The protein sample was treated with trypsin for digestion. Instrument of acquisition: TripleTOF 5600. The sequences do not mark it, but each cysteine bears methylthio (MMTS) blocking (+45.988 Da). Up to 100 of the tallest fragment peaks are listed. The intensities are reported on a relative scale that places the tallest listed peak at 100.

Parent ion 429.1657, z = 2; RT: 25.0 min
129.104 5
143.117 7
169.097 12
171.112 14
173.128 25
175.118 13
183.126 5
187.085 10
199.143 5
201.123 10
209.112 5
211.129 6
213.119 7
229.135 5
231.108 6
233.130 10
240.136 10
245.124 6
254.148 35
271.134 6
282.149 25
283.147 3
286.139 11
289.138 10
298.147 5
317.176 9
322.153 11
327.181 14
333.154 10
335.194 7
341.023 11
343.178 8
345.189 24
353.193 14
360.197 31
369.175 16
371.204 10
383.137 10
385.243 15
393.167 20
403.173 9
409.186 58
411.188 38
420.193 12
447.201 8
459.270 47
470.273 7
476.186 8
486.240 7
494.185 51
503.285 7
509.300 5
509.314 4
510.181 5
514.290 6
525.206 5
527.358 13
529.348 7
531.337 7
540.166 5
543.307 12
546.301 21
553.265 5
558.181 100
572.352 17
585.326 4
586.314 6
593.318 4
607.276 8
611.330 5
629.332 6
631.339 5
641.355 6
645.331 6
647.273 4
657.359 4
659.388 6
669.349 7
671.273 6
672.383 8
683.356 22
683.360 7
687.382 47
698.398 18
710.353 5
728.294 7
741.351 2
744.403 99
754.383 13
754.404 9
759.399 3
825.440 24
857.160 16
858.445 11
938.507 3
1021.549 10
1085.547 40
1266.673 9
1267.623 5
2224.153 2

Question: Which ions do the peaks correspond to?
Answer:
175.118,y1 +R
322.153,y2 +M(ox)
409.186,y3 +S
558.181,y4 +C
671.273,y5 +I
728.294,y6 +G
345.189,y3-CH4SO
494.185,y4-CH4SO
540.166,y4-H2O
282.149,b3-H2O

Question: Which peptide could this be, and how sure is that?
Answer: EGICSM(ox)R
Estimated probability: 0.99

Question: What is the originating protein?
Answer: Glucan 1,3-beta-glucosidase (BGL2, P15703), residues 259 to 265.

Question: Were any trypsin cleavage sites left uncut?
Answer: The peptide contains none.

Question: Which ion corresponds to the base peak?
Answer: Ion: y4. m/z: 558.181. Corresponds to the last 4 residues (CSMR), charge 1+.

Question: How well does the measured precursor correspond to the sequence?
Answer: The calculated m/z equals 429.1693; accordingly, the error equals -8.5 ppm.